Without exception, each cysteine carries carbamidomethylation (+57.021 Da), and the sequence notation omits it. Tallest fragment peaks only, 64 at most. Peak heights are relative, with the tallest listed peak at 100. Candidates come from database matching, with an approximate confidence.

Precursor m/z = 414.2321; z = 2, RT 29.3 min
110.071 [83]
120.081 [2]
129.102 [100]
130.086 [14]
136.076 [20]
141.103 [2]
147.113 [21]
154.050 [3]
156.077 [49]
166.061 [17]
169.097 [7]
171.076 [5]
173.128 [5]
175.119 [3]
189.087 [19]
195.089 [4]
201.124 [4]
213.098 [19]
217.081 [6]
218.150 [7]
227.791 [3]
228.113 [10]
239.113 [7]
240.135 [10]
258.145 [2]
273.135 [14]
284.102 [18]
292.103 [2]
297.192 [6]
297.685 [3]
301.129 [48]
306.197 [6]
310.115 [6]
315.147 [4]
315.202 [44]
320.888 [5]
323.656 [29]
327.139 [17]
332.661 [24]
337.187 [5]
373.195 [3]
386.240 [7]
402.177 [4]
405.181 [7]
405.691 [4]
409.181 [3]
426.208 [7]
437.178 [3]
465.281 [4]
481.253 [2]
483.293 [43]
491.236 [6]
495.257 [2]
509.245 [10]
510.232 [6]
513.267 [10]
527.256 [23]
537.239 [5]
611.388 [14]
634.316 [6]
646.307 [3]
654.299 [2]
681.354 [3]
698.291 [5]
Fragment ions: 129.102 y1-H2O+, 130.086 y1-NH3+, 147.113 y1+, 189.087 a2+, 201.124 y2-NH3+, 217.081 b2+, 218.150 y2+, 240.135 APA internal, 297.192 y3-H2O+, 297.685 y6-NH3++, 306.197 y6++, 315.202 y3+, 337.187 PAPA internal, 386.240 y4+, 483.293 y5+, 495.257 b5-H2O+, 513.267 b5+, 611.388 y6+, 681.354 b7+
Best match: SEKPAPAK, probability 0.99
Modifications: none | Formula: C36H62N10O12 | Precursor error: -6.3 ppm | Matched intensity: 39% | Protein: DNA topoisomerase 2-alpha (Top2a, Q01320) | Protein's organism: Mus musculus | Observed mass: 826.450 Da | Specificity: one end was not made by the enzyme | Residues whose order the peaks leave open: S1-E2

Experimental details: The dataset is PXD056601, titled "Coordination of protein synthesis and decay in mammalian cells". Source organism: Mus musculus. The proteins underwent trypsin digestion. Instrument: Orbitrap Exploris 480, HCD.